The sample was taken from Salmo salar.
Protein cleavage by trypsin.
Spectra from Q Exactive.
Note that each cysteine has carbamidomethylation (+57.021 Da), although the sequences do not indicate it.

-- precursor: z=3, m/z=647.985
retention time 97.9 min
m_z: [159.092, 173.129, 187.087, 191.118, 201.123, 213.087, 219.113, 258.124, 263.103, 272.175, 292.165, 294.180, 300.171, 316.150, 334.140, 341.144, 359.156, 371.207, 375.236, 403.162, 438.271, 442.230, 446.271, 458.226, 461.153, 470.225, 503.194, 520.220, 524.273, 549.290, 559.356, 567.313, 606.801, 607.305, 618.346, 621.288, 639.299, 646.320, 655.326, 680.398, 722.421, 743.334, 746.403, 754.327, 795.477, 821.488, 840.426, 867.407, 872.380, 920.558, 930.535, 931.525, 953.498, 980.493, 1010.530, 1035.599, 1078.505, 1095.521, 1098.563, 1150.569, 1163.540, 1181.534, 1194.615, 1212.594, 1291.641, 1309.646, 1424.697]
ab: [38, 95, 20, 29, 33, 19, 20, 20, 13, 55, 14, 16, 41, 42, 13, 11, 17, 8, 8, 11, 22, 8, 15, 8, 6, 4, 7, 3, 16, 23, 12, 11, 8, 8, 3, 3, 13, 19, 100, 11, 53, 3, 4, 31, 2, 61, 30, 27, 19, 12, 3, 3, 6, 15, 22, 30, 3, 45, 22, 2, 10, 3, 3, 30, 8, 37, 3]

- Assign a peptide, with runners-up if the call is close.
  1. IWAFDPN[+0.9840]SGLCLEYKK [98%]

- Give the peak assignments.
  {"159.092": "imm W", "272.175": "a_2", "300.171": "b_2", "334.140": "AFD internal", "371.207": "b_3", "403.162": "CLE internal", "438.271": "y_3", "470.225": "PN[+0.9840]SGL internal", "520.220": "WAFD internal", "549.290": "y_9²⁺", "567.313": "y_4", "606.801": "y_10²⁺", "607.305": "y_10²⁺ 13C", "646.320": "y_11-H2O²⁺", "655.326": "y_11²⁺", "680.398": "y_5", "840.426": "y_6", "1010.530": "y_8", "1212.594": "y_10", "1291.641": "y_11-H2O", "1309.646": "y_11"}

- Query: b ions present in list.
  b2 and b3.

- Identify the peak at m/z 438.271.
  The peak at m/z 438.271 comes from y_3, that is, the last 3 residues (YKK), charge 1+.

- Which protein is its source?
  Protein AMBP (AMBP, B5XD04), residues 308 to 323.